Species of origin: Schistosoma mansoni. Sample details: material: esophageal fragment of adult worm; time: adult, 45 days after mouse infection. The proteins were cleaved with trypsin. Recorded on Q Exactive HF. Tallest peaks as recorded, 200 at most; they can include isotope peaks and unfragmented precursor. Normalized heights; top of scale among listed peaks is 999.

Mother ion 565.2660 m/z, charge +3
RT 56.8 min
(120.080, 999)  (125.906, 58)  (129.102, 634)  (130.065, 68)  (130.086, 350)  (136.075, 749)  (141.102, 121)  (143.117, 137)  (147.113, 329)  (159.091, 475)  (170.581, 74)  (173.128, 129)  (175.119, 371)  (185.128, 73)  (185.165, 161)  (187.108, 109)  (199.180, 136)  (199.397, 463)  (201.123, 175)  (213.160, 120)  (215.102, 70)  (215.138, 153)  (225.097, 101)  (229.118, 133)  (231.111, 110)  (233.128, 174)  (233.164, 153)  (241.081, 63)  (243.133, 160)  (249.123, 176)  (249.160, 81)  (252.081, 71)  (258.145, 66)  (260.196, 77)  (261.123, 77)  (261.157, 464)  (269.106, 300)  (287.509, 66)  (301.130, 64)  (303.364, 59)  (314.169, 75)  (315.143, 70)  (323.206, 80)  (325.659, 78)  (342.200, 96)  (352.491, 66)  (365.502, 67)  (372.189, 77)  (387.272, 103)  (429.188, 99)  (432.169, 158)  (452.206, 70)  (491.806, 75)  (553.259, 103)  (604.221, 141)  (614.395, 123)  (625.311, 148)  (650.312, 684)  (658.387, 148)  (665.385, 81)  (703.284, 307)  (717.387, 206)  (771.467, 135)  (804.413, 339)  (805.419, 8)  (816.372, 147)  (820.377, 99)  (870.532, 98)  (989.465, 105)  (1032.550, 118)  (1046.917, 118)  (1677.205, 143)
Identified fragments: 147.113 = y1 +K; 261.157 = y2 +N; 553.259 = y4 +YE; 650.312 = y5 +P; 325.659 = y5^2; 269.106 = b2 +MH; 432.169 = b3 +Y; 604.221 = b5 +N(+0.98)G; 703.284 = b6 +V; 816.372 = b7 +L; 129.102 = y1-H2O; 130.086 = y1-NH3; 372.189 = y3-H2O; 342.200 = int LDL; 136.075 = imm Y
Rank 1: MHYN(+0.98)GVLDLPYENK
Probability correct: 95%
Modifications: deamidation on N4 | Chemical formula: C76H112N18O24S | Calculated monoisotopic mass: 1692.7818 Da | Precursor mass error: -3.3 ppm | Bond coverage: 9 of 13 | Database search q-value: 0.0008 | Order not fixed by the main ion series: M1-H2, N4-G5, D8-L9, Y11-E12